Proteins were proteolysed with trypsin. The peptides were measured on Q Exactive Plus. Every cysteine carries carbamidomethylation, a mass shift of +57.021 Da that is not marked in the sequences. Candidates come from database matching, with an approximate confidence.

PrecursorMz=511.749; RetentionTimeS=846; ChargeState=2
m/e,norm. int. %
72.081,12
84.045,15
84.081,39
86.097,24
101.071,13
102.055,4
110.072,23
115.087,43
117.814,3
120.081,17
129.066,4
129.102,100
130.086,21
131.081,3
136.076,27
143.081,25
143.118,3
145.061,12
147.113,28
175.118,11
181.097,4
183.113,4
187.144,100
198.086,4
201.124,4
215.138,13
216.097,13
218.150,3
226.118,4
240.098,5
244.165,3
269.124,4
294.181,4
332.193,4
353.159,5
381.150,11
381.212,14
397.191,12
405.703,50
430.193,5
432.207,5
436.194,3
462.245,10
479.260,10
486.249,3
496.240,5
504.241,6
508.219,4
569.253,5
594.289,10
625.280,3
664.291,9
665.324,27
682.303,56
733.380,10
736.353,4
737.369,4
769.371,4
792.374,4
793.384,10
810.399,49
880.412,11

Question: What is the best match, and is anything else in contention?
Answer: AASGAADFNAK, firm, 99%

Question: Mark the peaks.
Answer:
* 84.08 = imm(K-NH3)
* 115.09 = a2
* 120.08 = imm(F)
* 129.10 = y1-H2O
* 130.09 = y1-NH3
* 143.08 = b2
* 147.11 = y1
* 198.09 = ASG-H2O internal
* 201.12 = y2-NH3
* 216.10 = ASG internal
* 218.15 = y2
* 269.12 = b4-H2O
* 332.19 = y3
* 397.19 = y8^2
* 479.26 = y4
* 594.29 = y5
* 665.32 = y6
* 793.38 = y8
* 880.41 = y9

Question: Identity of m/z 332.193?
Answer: m/z 332.193 = y3; the last 3 residues (NAK), charge 1+.

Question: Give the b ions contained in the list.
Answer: b2.